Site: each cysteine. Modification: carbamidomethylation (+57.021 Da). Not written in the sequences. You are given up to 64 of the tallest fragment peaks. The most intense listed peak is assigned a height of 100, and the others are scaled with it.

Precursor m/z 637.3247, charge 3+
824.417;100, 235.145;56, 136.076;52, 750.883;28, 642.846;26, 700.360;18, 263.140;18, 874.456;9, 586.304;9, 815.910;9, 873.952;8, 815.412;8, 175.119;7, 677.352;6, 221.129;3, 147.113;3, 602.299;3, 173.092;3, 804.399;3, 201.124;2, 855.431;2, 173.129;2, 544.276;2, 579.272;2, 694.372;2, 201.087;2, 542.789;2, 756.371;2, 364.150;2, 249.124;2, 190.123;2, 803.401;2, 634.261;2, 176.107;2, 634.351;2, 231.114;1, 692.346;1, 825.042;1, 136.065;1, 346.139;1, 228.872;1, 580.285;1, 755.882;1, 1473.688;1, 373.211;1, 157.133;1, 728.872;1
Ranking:
#1 YVFTDISYNIPHRER | almost certain, 99%
Modified residues: none | Formula: C87H128N24O25 | Calculated mass: 1908.9482 Da | Precursor error: +2.1 ppm | Bonds covered: 9 of 14 | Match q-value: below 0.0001 | From protein: Small ribosomal subunit protein mS22 (Mrps22, Q9CXW2) | Species: Mus musculus | Precursor neutral mass: 1908.952 Da | Residues the ladder does not order: Y8-I10, P11-E14
Labelled peaks:
m/z 175.119: y_1
m/z 694.372: y_5
m/z 542.789: y_8^2+
m/z 586.304: y_9^2+
m/z 642.846: y_10^2+
m/z 700.360: y_11^2+
m/z 750.883: y_12^2+
m/z 824.417: y_13^2+
m/z 873.952: y_14^2+
m/z 263.140: b_2
m/z 677.352: y_5-NH3
m/z 815.412: y_13-H2O^2+
m/z 815.910: y_13-NH3^2+
m/z 235.145: a_2
m/z 173.129: internal IS-CO
m/z 201.124: internal IS
m/z 221.129: internal FT-CO
m/z 231.114: internal FT-H2O
m/z 249.124: internal FT
m/z 346.139: internal FTD-H2O
m/z 364.150: internal FTD
m/z 136.076: immonium Y
m/z 874.456: y_14^2+ M+1

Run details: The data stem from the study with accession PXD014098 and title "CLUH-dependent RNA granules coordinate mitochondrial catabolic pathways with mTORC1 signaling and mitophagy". Source species: Mus musculus. Sample conditions: material: primary hepatocytes; genotype: liver-specific Cluh knockout. Proteolysis: trypsin. Recorded with HCD fragmentation (instrument: Q Exactive).